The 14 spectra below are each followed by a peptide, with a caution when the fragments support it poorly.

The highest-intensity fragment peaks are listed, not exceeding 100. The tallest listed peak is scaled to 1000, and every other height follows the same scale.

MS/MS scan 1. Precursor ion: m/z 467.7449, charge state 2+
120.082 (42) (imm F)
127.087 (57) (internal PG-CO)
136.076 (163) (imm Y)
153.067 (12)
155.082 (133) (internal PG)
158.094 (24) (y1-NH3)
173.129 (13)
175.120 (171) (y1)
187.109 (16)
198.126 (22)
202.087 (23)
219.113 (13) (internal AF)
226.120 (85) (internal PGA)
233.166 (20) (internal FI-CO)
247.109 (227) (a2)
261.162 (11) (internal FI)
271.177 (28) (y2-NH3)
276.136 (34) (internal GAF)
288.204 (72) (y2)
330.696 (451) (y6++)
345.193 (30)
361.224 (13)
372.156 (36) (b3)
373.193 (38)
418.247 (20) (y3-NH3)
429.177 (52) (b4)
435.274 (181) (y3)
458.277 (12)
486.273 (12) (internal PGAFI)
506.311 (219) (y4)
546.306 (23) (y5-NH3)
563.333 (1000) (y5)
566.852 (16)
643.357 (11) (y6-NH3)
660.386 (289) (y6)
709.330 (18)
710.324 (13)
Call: [Glu->pyro-Glu]-EYPGAFIR (0.75)
Neutral mass: 933.475 Da

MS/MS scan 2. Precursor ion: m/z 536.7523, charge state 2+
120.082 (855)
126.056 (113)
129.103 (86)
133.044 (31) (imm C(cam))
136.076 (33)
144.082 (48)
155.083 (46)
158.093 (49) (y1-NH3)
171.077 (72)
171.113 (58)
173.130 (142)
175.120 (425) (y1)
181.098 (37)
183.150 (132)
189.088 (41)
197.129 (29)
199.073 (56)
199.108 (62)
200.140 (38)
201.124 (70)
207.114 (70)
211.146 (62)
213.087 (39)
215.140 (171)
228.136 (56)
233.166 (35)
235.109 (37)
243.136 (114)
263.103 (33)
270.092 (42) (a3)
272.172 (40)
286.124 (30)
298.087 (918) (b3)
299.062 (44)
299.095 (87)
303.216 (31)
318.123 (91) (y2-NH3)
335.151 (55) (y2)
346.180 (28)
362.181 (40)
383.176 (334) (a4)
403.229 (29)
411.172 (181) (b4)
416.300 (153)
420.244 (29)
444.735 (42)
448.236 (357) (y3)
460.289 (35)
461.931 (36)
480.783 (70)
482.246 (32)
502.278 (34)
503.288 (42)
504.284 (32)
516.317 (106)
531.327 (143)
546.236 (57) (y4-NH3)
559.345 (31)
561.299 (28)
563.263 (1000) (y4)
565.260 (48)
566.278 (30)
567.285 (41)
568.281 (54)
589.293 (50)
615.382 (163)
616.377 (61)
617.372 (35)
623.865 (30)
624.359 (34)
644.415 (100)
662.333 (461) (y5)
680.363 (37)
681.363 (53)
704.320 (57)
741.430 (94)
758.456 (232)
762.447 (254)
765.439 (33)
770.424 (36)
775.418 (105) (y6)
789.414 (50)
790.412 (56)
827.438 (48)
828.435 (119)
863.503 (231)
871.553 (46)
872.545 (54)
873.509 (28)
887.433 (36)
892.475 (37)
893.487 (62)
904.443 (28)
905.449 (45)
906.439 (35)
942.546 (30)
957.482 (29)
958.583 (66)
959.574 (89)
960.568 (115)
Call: C[Pyro-carbamidomethyl]GPLVDLC[Carbamidomethyl]R (0.70)
Neutral mass: 1071.490 Da

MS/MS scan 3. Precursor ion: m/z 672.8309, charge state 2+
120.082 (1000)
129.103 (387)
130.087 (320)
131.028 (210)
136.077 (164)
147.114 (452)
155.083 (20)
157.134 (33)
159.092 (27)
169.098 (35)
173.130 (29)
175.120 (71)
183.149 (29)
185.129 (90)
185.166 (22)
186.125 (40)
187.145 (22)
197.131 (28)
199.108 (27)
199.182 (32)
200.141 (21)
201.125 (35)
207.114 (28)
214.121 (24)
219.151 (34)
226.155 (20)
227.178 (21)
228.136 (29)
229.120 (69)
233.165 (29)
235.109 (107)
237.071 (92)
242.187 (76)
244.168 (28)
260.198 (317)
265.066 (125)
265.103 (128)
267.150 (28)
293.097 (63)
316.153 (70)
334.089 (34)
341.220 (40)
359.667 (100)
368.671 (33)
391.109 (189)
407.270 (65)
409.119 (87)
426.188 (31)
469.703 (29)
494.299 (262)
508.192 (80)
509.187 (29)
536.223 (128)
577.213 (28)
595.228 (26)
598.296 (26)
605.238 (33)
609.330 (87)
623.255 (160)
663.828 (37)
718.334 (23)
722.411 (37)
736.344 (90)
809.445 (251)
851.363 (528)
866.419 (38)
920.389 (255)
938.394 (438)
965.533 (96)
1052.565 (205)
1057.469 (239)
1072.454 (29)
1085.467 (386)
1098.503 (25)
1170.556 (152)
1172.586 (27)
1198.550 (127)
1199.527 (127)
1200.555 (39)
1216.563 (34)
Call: unknown
Neutral mass: 1343.647 Da

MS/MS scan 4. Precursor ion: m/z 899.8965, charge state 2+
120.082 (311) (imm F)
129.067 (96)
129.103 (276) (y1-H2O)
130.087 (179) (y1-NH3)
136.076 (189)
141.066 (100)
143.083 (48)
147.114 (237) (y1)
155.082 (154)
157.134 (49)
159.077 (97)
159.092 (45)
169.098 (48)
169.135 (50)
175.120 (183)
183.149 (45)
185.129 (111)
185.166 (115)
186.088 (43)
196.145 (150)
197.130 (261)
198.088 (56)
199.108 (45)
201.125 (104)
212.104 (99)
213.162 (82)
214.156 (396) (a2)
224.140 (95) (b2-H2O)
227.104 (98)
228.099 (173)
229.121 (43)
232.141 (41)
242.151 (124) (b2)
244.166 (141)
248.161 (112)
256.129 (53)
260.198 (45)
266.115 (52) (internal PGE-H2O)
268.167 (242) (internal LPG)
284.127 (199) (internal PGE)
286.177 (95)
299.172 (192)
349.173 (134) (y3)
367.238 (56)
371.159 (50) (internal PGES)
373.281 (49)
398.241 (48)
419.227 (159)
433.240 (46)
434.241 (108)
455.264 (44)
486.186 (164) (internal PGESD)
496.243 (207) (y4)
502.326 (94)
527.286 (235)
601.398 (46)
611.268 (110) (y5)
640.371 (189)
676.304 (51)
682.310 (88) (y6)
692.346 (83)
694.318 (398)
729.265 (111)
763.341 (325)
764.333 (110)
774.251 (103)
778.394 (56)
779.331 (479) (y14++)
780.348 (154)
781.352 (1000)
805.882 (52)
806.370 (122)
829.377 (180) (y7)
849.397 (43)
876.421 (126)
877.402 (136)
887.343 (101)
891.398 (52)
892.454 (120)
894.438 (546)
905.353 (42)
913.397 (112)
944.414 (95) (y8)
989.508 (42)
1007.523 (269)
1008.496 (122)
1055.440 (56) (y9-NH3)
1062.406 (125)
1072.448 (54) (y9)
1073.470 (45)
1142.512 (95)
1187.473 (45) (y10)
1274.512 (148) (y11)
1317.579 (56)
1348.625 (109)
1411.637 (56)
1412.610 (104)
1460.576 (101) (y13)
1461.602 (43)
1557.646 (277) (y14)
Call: QLPGESDQDFADFSS[Formyl]K (0.45) or QLPGESDQDFADFS[Formyl]SK (0.45)
Too few site-determining ions to place the modification firmly.
Neutral mass: 1797.778 Da

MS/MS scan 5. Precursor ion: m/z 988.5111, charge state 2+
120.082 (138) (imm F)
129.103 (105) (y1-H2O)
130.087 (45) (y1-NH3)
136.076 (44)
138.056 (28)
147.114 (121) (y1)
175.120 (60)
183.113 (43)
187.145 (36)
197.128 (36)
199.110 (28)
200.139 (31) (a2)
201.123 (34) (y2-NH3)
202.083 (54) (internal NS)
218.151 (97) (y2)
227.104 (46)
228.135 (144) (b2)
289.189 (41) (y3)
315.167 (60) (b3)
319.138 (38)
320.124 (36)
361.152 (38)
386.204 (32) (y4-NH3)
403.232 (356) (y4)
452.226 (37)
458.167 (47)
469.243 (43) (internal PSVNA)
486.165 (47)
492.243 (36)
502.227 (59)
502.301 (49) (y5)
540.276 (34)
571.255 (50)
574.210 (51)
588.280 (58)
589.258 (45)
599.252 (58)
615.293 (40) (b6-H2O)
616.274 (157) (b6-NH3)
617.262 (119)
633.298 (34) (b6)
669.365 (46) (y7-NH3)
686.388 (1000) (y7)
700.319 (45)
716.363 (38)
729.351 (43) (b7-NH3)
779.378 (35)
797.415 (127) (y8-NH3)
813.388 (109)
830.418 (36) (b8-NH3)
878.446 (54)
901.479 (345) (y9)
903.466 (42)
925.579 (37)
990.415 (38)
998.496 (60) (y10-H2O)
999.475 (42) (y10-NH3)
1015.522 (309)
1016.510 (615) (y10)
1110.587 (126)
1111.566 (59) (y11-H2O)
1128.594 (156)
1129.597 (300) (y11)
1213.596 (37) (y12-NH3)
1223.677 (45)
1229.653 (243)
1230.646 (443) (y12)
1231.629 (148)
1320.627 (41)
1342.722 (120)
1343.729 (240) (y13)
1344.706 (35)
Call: INSNGFLTIN[Deamidated]SQPSVNAAK (0.90) or INSN[Deamidated]GFLTINSQPSVNAAK (0.05)
Too few site-determining ions to place the modification firmly.
Precursor error: +3.3 ppm
Bond coverage: 13 of 18
Neutral mass: 1975.008 Da
Residues whose order the peaks leave open: I1-N2, N4-F6, S11-Q12, P13-S14

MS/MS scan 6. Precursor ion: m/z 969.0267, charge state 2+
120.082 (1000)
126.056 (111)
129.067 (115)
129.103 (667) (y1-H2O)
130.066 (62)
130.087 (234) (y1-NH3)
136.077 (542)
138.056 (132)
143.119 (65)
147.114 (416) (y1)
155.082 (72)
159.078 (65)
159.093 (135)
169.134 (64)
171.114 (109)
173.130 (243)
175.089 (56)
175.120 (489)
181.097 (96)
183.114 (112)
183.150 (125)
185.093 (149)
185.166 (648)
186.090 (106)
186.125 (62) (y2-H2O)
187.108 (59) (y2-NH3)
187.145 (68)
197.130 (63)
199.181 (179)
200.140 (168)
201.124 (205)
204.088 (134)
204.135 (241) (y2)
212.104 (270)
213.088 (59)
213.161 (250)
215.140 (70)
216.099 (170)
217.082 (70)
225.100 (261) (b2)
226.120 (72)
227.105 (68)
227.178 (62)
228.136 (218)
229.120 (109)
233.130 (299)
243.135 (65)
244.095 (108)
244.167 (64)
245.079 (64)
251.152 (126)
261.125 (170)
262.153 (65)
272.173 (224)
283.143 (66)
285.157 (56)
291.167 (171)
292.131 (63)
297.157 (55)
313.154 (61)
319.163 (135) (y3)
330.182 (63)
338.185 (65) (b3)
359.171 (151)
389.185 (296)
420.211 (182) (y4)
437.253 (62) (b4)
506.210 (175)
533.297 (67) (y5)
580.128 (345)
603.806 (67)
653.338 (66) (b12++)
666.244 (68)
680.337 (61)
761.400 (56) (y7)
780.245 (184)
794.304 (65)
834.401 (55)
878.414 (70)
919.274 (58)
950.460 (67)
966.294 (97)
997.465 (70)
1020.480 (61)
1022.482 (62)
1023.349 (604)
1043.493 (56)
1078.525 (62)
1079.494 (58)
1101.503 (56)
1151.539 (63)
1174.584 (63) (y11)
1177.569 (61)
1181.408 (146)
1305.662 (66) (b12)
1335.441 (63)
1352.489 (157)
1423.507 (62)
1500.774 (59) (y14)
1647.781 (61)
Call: HSIVVNLGDQLEVITN[Deamidated]GK (0.90)
Precursor error: +6.3 ppm
Bond coverage: 11 of 17
From protein: 1-aminocyclopropane-1-carboxylate oxidase 4 (ACO4, Q06588)
Neutral mass: 1936.039 Da
Residues whose order the peaks leave open: H1-S2, V5-L7, G8-L11

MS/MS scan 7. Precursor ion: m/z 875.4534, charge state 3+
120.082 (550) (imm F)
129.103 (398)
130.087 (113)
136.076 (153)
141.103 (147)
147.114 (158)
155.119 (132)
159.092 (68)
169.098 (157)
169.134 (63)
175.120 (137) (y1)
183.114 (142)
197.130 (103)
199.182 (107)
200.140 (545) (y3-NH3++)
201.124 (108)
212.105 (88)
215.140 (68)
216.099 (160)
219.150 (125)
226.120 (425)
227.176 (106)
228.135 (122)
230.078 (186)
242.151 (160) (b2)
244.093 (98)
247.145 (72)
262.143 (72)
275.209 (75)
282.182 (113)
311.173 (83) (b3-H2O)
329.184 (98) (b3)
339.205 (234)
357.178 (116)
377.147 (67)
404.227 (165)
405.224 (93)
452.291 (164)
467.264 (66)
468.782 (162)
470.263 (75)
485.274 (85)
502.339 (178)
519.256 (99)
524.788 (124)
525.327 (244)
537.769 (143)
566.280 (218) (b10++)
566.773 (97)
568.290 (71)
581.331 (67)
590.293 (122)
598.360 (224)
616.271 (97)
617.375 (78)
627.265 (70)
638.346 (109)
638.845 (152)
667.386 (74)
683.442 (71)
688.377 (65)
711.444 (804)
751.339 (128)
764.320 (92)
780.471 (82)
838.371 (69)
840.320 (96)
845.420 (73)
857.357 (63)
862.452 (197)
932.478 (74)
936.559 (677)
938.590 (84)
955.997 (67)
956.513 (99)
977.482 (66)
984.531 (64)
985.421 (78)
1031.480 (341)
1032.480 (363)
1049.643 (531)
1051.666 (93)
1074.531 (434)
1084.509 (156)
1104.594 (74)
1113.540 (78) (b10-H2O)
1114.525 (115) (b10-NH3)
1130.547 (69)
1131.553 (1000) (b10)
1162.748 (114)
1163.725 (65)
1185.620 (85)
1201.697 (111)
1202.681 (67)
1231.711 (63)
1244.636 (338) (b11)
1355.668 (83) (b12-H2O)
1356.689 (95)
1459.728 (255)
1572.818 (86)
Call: QISRIVGDM[Oxidation]DLESIEDGSFVLKR at M+1 (0.50)
Neutral mass: 2623.338 Da (M+1 peak)

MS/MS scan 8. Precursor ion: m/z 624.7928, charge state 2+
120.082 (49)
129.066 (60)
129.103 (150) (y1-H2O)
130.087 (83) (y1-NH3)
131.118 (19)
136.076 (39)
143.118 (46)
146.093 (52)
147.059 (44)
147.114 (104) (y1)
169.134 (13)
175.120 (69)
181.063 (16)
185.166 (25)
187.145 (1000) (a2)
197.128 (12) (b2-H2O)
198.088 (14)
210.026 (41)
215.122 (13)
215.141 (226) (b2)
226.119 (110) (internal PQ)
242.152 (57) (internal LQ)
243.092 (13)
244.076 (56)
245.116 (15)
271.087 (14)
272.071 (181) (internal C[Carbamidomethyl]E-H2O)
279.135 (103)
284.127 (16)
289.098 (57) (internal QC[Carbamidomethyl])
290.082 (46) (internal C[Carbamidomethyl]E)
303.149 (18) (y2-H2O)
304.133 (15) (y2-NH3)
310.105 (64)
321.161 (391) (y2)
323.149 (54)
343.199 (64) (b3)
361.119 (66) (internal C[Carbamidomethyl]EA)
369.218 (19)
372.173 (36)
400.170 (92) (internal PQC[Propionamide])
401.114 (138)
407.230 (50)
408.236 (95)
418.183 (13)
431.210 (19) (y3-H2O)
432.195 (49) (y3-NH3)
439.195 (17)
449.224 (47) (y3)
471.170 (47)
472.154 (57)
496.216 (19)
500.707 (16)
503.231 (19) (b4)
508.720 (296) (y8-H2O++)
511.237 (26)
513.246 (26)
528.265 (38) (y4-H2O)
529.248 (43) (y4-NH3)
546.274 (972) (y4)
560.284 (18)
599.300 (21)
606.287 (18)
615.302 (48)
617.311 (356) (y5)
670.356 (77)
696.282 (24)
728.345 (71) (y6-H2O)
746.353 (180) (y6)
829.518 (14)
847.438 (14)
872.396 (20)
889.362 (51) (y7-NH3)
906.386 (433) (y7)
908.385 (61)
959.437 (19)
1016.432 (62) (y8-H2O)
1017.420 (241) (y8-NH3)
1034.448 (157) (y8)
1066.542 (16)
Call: TLQC[Carbamidomethyl]EAPQC[Propionamide]K (0.90)
Precursor error: +5.8 ppm
Bond coverage: 8 of 9
Neutral mass: 1247.571 Da
Residues whose order the peaks leave open: T1-L2

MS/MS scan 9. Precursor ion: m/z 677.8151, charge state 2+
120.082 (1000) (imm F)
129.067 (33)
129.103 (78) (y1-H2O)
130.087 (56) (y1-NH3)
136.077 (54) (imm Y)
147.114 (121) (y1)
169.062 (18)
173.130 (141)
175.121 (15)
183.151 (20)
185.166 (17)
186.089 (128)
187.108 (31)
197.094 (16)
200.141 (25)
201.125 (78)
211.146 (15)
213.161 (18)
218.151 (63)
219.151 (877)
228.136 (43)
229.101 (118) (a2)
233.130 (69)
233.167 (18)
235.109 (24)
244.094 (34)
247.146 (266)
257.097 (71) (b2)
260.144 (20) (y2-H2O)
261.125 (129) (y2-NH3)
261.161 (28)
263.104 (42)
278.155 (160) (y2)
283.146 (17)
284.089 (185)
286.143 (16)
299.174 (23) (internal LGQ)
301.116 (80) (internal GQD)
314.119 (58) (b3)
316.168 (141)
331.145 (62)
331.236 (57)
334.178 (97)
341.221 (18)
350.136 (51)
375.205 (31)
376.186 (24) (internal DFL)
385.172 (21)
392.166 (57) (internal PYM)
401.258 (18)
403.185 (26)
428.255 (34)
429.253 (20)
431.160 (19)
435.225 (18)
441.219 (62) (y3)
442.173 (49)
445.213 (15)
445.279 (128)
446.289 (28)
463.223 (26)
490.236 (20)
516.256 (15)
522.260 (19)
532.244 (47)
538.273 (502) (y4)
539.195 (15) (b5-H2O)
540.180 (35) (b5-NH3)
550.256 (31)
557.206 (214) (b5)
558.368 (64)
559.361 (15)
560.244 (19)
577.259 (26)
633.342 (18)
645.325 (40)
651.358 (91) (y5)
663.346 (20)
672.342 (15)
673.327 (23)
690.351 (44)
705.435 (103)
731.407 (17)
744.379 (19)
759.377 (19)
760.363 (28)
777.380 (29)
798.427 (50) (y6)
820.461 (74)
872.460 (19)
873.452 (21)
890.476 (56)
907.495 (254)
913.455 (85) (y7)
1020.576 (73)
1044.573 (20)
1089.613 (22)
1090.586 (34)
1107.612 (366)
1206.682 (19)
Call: C[Pyro-carbamidomethyl]LGQDFLPYMK (0.75)
Neutral mass: 1353.616 Da

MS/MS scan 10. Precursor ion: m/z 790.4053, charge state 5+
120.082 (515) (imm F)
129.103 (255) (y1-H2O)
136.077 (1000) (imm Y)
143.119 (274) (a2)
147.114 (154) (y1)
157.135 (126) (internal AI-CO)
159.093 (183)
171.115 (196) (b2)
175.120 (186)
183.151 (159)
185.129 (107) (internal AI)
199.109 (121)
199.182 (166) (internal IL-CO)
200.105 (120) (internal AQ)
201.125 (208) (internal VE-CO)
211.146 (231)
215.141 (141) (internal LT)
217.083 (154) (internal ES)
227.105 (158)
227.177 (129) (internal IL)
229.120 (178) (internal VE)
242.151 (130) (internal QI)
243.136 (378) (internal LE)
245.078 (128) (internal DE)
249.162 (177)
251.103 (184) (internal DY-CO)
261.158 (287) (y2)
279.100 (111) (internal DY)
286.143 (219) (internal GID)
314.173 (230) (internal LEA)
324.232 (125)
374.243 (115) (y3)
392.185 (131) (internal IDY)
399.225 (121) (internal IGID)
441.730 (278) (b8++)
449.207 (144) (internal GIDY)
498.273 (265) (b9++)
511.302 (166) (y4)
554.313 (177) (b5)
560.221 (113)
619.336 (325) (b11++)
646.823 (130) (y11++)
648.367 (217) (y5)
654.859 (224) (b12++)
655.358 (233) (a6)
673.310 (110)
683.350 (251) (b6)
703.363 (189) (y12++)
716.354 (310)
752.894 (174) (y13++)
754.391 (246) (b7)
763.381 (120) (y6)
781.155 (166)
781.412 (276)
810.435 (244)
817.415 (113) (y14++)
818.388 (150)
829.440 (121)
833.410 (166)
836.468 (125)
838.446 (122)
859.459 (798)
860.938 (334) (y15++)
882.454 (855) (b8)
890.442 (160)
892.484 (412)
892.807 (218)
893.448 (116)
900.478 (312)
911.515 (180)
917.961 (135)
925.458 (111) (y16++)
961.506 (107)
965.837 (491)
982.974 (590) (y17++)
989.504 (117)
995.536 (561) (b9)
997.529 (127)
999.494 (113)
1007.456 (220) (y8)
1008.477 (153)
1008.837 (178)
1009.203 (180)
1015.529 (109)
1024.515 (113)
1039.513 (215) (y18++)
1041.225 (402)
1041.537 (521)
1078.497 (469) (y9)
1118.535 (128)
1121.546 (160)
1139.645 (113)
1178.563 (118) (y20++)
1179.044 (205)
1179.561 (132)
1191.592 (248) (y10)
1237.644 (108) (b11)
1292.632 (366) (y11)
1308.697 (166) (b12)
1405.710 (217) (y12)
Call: IGHFVEAQILEAIGIDYIDESEVLTLADEDHHINK at M+1 (0.99)
Bond coverage: 26 of 34
Neutral mass: 3946.990 Da (M+1 peak)
Residues whose order the peaks leave open: I1-G2, H3-V5, L10-E11, I13-I15, D16-Y17, D28-E29

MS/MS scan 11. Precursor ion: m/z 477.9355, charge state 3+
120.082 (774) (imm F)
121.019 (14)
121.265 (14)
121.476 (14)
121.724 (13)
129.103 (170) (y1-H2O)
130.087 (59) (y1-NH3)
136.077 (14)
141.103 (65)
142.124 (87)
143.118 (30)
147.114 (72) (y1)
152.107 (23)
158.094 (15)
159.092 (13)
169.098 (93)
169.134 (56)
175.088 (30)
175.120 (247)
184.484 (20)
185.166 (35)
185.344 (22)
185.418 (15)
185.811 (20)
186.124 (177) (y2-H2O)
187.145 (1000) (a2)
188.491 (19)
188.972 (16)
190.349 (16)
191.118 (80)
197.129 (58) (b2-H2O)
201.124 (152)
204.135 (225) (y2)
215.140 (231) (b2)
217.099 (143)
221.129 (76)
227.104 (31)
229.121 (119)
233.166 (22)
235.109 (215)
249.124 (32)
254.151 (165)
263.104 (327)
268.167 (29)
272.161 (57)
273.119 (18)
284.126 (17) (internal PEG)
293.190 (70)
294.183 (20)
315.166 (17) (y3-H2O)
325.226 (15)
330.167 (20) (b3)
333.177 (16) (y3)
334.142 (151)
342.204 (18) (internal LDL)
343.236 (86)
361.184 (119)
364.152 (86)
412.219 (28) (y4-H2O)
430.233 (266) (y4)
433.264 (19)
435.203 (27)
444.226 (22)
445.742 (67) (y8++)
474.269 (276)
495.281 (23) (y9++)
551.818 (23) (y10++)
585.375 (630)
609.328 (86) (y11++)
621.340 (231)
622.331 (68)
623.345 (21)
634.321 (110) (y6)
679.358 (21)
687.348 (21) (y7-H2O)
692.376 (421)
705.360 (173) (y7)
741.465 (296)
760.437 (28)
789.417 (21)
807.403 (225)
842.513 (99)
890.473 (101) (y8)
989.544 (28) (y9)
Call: TLDLVK[Carbamidomethyl]AGFPEGK (0.75)
Neutral mass: 1430.785 Da

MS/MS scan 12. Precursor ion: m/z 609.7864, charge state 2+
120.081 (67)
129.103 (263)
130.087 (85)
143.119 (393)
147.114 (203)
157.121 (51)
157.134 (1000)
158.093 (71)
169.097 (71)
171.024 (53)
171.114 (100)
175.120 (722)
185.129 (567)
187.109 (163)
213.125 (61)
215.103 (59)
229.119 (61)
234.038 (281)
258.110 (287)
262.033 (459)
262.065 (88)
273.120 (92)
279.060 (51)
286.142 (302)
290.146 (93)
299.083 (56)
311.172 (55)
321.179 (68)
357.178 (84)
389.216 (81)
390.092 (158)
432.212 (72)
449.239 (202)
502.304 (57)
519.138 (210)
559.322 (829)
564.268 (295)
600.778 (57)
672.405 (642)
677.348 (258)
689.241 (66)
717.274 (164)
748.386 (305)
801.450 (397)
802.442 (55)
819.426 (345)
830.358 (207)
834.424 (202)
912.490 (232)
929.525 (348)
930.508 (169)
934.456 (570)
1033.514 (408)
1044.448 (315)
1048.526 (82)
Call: no peptide assigned
Neutral mass: 1217.558 Da

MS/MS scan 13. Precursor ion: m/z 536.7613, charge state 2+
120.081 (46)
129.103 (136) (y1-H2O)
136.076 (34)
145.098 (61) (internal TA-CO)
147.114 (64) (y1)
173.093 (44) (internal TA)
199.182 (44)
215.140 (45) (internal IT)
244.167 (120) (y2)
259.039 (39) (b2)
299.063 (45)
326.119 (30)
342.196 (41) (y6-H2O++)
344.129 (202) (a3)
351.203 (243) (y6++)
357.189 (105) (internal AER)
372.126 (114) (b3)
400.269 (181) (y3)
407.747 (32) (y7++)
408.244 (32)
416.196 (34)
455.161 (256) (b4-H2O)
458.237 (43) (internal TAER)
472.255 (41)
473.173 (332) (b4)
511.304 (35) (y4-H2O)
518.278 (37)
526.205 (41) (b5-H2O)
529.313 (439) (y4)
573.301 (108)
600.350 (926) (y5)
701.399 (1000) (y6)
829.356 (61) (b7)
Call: C[Pyro-carbamidomethyl]DITAERPK (0.75)
Neutral mass: 1071.508 Da

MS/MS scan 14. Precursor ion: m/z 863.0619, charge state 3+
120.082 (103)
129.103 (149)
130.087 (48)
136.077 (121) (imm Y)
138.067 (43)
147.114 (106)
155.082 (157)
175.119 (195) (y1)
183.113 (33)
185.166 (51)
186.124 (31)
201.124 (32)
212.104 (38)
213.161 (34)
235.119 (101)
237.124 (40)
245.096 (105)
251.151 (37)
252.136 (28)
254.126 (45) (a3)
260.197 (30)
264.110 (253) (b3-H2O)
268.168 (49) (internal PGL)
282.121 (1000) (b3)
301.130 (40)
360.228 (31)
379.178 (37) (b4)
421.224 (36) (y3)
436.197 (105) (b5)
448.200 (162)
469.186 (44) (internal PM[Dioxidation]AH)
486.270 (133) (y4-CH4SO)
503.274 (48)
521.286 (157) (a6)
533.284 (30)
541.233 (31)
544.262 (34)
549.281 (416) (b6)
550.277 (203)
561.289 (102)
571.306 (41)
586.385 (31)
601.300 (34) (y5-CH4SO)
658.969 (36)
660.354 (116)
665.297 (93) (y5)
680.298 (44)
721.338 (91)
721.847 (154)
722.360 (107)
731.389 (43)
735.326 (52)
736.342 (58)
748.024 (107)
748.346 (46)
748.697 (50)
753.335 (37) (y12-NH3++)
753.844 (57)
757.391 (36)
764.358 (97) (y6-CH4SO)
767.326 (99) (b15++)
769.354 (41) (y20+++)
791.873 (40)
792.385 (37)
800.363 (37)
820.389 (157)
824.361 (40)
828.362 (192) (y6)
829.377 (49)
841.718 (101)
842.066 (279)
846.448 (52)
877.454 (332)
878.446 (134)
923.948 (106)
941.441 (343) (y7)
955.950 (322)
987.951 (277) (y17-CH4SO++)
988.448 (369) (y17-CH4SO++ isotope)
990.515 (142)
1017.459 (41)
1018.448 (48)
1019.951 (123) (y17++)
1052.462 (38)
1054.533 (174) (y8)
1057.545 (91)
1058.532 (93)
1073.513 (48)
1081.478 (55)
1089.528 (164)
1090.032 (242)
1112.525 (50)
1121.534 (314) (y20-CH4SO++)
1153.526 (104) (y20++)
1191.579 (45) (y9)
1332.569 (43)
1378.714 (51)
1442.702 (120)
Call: SGHPGLPMGC[Carbamidomethyl]APM[Dioxidation]AHILYDEVM[Oxidation]R (0.55) or SGHPGLPM[Dioxidation]GC[Carbamidomethyl]APMAHILYDEVM[Oxidation]R (0.30)
Too few site-determining ions to place the modification firmly.
Neutral mass: 2586.164 Da

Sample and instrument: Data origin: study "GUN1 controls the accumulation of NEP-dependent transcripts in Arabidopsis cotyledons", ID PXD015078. Taxon: Arabidopsis thaliana. The proteins were cleaved with trypsin. Source instrument: Q Exactive.